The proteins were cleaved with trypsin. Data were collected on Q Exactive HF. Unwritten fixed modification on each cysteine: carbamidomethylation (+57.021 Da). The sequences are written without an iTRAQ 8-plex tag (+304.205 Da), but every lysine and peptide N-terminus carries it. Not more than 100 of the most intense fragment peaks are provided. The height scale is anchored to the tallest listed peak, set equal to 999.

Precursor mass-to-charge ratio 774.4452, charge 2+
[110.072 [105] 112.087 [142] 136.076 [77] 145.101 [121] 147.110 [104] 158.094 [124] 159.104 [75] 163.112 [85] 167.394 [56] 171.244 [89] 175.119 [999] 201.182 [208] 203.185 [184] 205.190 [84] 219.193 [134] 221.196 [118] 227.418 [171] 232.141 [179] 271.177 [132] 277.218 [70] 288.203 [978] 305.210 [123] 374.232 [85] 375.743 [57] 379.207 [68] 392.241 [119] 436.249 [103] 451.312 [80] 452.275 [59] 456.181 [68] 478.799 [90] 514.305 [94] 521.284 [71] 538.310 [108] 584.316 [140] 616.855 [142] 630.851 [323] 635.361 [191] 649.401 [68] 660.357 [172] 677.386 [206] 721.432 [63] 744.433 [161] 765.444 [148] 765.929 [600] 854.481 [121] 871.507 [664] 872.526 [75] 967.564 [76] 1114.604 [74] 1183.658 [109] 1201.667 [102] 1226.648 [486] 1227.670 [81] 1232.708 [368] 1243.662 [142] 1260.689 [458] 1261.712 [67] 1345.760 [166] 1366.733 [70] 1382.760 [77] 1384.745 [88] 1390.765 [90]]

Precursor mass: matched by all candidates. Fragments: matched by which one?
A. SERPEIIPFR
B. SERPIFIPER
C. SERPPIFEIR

It is C, SERPPIFEIR. Matched fragment ions of the b and y series: 7 for A, 7 for B and 10 for C.

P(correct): 0.98
Ions assigned:
175.119 y1
288.203 y2
871.507 b5
765.929 parent-NH3++
1260.689 b8
630.851 b8++
677.386 b3
660.357 b3-NH3
765.444 parent-H2O++
1243.662 b8-NH3
112.087 R-NH3 immonium
271.177 y2-NH3
158.094 y1-NH3
305.210 whole tag
854.481 b5-NH3
392.241 b1
436.249 b5++
514.305 y8++
967.564 b6-NH3
1114.604 b7-NH3
521.284 b2
649.401 a3